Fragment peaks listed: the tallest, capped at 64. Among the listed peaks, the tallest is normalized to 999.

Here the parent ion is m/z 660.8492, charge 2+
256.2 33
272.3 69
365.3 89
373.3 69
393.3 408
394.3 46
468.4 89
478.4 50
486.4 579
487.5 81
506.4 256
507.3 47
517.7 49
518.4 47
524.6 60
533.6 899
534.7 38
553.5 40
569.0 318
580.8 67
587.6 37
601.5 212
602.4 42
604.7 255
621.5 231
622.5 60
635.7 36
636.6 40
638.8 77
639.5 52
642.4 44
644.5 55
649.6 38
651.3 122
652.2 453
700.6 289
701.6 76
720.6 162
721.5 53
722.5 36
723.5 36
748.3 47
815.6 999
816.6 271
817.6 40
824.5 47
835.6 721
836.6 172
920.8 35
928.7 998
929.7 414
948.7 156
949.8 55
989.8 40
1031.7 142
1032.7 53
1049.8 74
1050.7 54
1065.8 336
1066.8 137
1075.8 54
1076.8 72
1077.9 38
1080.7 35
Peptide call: (ac)-AAAHLDVDLTPR (prob. 0.99)
PTMs: acetylation on the N-terminus; Calculated mass: 1319.6834 Da; Error: +0.4 ppm; Matched intensity: 88%; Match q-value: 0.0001; Neutral mass: 1319.684 Da; Order taken from the database: P11-R12
Assignments:
  256.2 b3
  272.3 y2
  365.3 a4
  373.3 y3
  393.3 b4
  394.3 b4 13C
  468.4 y4-18
  478.4 a5
  486.4 y4
  487.5 y4 13C
  506.4 b5
  507.3 b5 13C
  533.6 y9(2+)
  569.0 y10(2+)
  601.5 y5
  602.4 y5 13C
  604.7 y11(2+)
  621.5 b6
  622.5 b6 13C
  652.2 parent-18(2+)
  700.6 y6
  701.6 y6 13C
  720.6 b7
  721.5 b7 13C
  815.6 y7
  816.6 y7 13C
  835.6 b8
  836.6 b8 13C
  928.7 y8
  929.7 y8 13C
  948.7 b9
  949.8 b9 13C
  1031.7 b10-18
  1032.7 b10-18 13C
  1049.8 b10
  1050.7 b10 13C
  1065.8 y9
  1066.8 y9 13C

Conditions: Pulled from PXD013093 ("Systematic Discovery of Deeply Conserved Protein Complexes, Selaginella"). The sample material stems from Selaginella moellendorffii. Sample details: run type: fraction series; material: green tissue; extract: native protein extract, size exclusion chromatography; fraction: SEC fraction 20. Digested with trypsin. MS/MS acquired on Orbitrap Fusion Lumos. Fragments were measured at unit resolution, so match them within 0.5 m/z.